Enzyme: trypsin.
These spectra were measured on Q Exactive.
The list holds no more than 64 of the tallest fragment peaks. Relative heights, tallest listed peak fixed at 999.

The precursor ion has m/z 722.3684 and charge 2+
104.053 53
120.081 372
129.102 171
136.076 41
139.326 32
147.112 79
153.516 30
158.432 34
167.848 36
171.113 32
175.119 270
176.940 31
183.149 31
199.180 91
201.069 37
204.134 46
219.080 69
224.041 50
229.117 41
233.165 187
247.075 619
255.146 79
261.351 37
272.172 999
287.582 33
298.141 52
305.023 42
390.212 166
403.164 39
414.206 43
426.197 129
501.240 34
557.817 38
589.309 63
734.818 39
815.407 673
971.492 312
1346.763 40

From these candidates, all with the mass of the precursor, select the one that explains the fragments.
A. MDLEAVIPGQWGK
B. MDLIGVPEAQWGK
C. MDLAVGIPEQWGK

B. Matched b and y fragment ions: 4 for A, 7 for B and 4 for C.

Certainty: secure
Fragment matches: 147.112 (y1); 204.134 (y2); 390.212 (y3); 589.309 (y5); 815.407 (y7); 971.492 (y9); 247.075 (b2); 129.102 (y1-H2O); 501.240 (y4-NH3); 219.080 (a2); 171.113 (int(IG)); 229.117 (int(DL)); 298.141 (int(PEA)); 426.197 (int(PEAQ)); 104.053 (M immonium)